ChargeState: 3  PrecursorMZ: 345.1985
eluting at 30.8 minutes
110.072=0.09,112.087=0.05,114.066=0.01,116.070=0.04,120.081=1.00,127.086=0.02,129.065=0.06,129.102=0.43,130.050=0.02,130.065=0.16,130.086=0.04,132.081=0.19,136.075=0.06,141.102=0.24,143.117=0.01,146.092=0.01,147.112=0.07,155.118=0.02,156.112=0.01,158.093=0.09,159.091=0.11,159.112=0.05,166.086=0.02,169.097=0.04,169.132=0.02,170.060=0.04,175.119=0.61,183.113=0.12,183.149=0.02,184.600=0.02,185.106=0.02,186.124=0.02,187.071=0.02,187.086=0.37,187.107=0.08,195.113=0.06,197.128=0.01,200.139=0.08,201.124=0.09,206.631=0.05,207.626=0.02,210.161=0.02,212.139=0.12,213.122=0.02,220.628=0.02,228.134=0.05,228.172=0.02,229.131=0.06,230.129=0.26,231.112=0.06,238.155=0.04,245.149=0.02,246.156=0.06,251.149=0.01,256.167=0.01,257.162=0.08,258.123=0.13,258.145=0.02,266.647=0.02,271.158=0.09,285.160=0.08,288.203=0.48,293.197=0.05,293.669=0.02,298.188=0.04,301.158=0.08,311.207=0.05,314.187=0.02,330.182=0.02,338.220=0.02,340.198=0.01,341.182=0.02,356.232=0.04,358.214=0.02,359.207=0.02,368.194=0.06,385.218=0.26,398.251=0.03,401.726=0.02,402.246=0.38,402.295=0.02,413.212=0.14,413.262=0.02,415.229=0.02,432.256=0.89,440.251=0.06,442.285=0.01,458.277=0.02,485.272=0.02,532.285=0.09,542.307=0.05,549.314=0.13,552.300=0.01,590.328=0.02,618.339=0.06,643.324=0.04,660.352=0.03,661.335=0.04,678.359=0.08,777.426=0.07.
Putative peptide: [+57.0215]-AKVEFNIR, probability 0.80; alternatively AK[+57.0215]VEFNIR, probability 0.05
Protein match: SERPINE1 mRNA-binding protein 1 (SERBP1, Q8NC51)
Species: Homo sapiens
Precursor neutral mass: 1032.574 Da
Assignments (top candidate):
immonium R-NH3 112.087
b2-H2O²⁺ 120.081
b1 129.065
y1-NH3 158.093
y1 175.119
b2 257.162
y4-NH3²⁺ 266.647
y2 288.203
b3-H2O 338.220
b3 356.232
y3-NH3 385.218
y3 402.246
b4 485.272
y4-NH3 532.285
y4 549.314
y5-H2O 660.352
y5-NH3 661.335
y5 678.359
y6 777.426

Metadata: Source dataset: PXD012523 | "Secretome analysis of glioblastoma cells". Organism: Homo sapiens. The sample: strain: LN308 glioblastoma cell line; material: conditioned medium (secretome); medium: serum-free DMEM; extract: ethanol-precipitated proteins, tryptic digest. Digest: trypsin. For these measurements the instrument was Q Exactive and fragmentation was done by HCD.